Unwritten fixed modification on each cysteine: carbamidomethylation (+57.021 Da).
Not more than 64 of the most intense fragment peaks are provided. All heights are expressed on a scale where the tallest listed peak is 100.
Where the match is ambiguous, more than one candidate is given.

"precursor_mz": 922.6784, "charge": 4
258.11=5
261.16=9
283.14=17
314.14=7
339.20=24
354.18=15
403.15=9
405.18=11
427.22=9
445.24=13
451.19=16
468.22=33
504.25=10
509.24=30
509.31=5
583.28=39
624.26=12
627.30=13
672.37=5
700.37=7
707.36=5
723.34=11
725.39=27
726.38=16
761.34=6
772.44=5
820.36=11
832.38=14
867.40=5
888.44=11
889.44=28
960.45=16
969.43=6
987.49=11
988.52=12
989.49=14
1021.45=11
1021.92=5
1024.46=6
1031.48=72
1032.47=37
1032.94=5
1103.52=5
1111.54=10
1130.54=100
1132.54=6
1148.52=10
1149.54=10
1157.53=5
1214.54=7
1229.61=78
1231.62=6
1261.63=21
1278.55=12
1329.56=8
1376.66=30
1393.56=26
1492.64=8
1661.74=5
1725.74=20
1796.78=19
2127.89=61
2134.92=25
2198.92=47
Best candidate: FGEAVEQAQAVVFLASDEASFVNGHDM[Oxidation]VVDGGM[Oxidation]TK, probability 99%
Modified residues: oxidation on M27 and oxidation on M33; Elemental formula: C159H243N41O56S2; Theoretical neutral mass: 3686.6869 Da; Intensity explained: 56%; Bonds covered: 18 of 34; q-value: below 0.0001; From protein: Uncharacterized protein (SMACR_05988, A0A8S8ZXA1); Protein positions: 224-258; Taxon: Sordaria macrospora; Measured neutral mass: 3686.684 Da
Assigned peaks:
mz,ion
509.24,y5
624.26,y6
723.34,y7
969.43,y9
1278.55,y12
1725.74,y16
1796.78,y17
2127.89,y20
2198.92,y21
820.36,y23³⁺
405.18,b4
504.25,b5
761.34,b7
832.38,b8
960.45,b9
1031.48,b10
1130.54,b11
1229.61,b12
1376.66,b13
445.24,y5-CH4SO
1214.54,y12-CH4SO
2134.92,y21-CH4SO
258.11,int(EQ)
261.16,int(FL)
403.15,int(ASDE)

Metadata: Sample origin: Sordaria macrospora. The sample: strain: R19027 (wild type); genotype: wild type; genome: PRJNA391581; material: mycelium; time: 7 days; medium: BMM liquid medium; method: trypsin digestion, pH 8. Cleaved with trypsin.